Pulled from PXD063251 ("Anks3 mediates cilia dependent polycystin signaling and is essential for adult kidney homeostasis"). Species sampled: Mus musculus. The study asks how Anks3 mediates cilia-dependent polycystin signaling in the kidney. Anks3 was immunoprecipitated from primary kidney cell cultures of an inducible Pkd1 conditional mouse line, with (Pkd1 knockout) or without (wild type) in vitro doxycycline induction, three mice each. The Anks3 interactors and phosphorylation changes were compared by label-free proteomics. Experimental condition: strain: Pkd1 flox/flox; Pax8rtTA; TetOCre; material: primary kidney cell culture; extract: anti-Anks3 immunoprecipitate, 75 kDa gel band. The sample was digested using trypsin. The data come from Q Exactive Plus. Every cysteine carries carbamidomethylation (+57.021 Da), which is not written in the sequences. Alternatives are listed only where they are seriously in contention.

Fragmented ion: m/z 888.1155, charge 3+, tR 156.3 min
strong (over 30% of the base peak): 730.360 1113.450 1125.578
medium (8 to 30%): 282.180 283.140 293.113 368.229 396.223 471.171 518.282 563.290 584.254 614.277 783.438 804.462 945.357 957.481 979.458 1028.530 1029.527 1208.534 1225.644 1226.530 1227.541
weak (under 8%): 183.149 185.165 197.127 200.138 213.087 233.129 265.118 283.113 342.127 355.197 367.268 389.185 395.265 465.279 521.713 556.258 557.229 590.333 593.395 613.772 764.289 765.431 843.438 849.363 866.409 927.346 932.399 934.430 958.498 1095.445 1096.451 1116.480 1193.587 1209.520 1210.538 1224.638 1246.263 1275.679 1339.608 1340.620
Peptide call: YELCDTYPALLVVPANIPDEELK
P(correct): 0.99
Close rivals: n/a
Modifications: only the fixed ones; Matched intensity: 73%; Backbone bonds with an ion: 12 of 22; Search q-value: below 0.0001
Ion assignments: 197.127 is int. VP, 213.087 is int. PD, 265.118 is a2, 282.180 is int. PAL, 283.140 is int. PAN, 293.113 is b2, 342.127 is int. PDE, 395.265 is int. PALL, 396.223 is int. PANI, 471.171 is int. PDEE, 518.282 is y4, 563.290 is y10++, 584.254 is int. PDEEL, 593.395 is int. PALLVV, 730.360 is y6, 764.289 is b6-H2O, 843.438 is y7, 927.346 is b7-H2O, 945.357 is b7, 957.481 is y8, 1028.530 is y9, 1029.527 is y9 M+1, 1095.445 is b9-H2O, 1096.451 is b9-H2O M+1, 1113.450 is b9, 1125.578 is y10, 1208.534 is b10-H2O, 1224.638 is y11, 1226.530 is b10, 1227.541 is b10 M+1, 1339.608 is b11, 1340.620 is b11 M+1